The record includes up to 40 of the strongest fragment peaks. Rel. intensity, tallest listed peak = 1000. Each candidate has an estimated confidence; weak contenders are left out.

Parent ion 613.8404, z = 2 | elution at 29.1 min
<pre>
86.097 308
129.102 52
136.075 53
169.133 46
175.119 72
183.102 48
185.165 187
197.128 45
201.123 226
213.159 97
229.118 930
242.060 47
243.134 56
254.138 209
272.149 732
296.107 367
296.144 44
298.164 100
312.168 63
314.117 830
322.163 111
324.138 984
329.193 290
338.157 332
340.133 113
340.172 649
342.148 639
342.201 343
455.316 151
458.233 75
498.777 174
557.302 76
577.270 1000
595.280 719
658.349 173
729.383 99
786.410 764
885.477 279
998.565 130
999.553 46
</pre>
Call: VELVGATVEPGR
Est. probability: 99%
Calculated mass: 1225.6667 Da
Cleavages seen: 9 of 11
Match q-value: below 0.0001
Source protein: Lipoprotein (MXAN_5734, Q1D0F2)
Observed mass: 1225.666 Da
Residues whose order the peaks leave open: V1-E2, P10-G11
Assignments:
imm. L/I: 86.097
y1: 175.119
a2: 201.123
b2: 229.118
y3-NH3: 312.168
y3: 329.193
b3: 342.201
y4: 458.233
y5: 557.302
y6: 658.349
y7: 729.383
y8: 786.410
y9: 885.477
y10: 998.565

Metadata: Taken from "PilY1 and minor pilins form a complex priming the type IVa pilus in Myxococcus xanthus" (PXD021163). Organism: Myxococcus xanthus DK 1622. The sample: strain: DK1622 derivative. The digest was prepared with trypsin. Note that the instrument was Q Exactive.